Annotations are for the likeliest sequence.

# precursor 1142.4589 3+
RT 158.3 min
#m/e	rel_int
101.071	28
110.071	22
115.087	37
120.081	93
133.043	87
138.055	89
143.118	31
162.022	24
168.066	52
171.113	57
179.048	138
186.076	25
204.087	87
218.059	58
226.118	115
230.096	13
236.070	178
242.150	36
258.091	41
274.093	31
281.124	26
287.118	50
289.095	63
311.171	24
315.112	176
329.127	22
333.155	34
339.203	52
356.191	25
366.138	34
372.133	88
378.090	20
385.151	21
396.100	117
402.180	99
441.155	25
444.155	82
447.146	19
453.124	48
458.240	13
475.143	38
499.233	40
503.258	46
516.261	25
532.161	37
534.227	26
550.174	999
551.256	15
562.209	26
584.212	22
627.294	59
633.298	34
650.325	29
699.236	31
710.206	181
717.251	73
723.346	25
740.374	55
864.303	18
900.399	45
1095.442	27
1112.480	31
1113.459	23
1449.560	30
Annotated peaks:
179.048 y1 +C[Carbamidomethyl]
236.070 y2 +G
396.100 y3 +C[Carbamidomethyl]
453.124 y4 +G
550.174 y5 +P
710.206 y6 +C[Carbamidomethyl]
1449.560 y12
171.113 b2 +AV
242.150 b3 +A
356.191 b4 +N
503.258 b5 +F
650.325 b6 +F
1112.480 b11
218.059 y2-H2O
378.090 y3-H2O
633.298 b6-NH3
143.118 a2
226.118 int PQ
230.096 int PC[Carbamidomethyl]-CO
258.091 int PC[Carbamidomethyl]
289.095 int C[Carbamidomethyl]Q
315.112 int C[Carbamidomethyl]PG
329.127 int C[Carbamidomethyl]AP
333.155 int ANF
339.203 int PQL
372.133 int PGC[Carbamidomethyl]G
402.180 int QLC[Carbamidomethyl]
444.155 int PC[Carbamidomethyl]AD
475.143 int C[Carbamidomethyl]PGC[Carbamidomethyl]
499.233 int PQLC[Carbamidomethyl]
562.209 int C[Carbamidomethyl]QLC[Carbamidomethyl]
627.294 int PQLC[Carbamidomethyl]Q
740.374 int PQLC[Carbamidomethyl]QL
101.071 imm Q
120.081 imm F
133.043 imm C(cam)
Best candidate: AVANFFSGSC[Carbamidomethyl]APC[Carbamidomethyl]ADGTDFPQLC[Carbamidomethyl]QLC[Carbamidomethyl]PGC[Carbamidomethyl]GC[Carbamidomethyl] as its M+1 isotope
Match confidence: 90%
Could also be: n/a
Theoretical neutral mass: 3423.3545 Da
Protein: Serotransferrin (TF, P02787)
Protein positions: 168-198
Taxon: Homo sapiens
Observed mass: 3424.355 Da (M+1 peak)
Stretches of unproven order: A1-V2, S7-A11, P12-F19, P20-L25

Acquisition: The biological material was derived from Homo sapiens. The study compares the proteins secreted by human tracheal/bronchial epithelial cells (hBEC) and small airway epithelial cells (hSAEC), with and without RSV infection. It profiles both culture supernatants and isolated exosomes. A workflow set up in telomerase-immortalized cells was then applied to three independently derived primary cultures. Fragmentation by HCD.